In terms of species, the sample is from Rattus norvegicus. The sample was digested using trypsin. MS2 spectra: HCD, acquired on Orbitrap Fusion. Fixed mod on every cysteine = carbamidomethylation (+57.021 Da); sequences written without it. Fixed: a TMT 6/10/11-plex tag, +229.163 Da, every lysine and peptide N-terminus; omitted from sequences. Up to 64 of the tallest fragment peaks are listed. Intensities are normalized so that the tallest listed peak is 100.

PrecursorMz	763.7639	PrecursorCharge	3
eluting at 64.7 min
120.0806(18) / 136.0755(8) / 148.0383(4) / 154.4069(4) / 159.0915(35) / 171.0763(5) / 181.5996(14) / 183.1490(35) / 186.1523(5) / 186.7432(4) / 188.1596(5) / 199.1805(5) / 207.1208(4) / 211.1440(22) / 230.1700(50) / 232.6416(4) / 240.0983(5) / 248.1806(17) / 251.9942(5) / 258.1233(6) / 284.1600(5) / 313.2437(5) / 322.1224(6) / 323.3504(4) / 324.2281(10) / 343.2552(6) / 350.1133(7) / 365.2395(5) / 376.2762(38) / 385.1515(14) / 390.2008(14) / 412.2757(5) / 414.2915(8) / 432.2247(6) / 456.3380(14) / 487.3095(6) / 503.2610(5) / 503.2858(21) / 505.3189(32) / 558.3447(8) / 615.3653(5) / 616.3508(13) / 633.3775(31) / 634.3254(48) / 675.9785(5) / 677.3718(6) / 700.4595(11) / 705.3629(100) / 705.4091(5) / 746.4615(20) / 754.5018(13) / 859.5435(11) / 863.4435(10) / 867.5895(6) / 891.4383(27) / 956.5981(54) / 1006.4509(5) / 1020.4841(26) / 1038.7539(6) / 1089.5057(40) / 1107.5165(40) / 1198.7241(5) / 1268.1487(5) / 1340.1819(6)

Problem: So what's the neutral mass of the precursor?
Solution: 2288.270 Da, calculated as (m/z − 1.00728) × 3.

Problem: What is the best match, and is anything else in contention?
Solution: CLMAWESIIPLLQEK
Certainty: 0.99

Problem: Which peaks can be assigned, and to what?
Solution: 705.3629 is b4, 956.5981 is y6, 230.1700 is tag ion, 634.3254 is b3, 1089.5057 is b7-H2O, 1107.5165 is b7, 376.2762 is y1, 159.0915 is imm(W), 183.1490 is internal IP-CO, 505.3189 is y2, 633.3775 is y3, 891.4383 is b5, 1020.4841 is b6, 211.1440 is internal IP, 503.2858 is b2, 746.4615 is y4, 390.2008 is b1, 616.3508 is y3-NH3, 859.5435 is y5, 863.4435 is a5, 324.2281 is internal IIP, 258.1233 is internal AW, 677.3718 is a4, 487.3095 is y2-H2O, 615.3653 is y3-H2O

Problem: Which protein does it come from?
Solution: Sorting nexin-30 (Snx30, A0ABK0LGZ3), residues 425 to 439.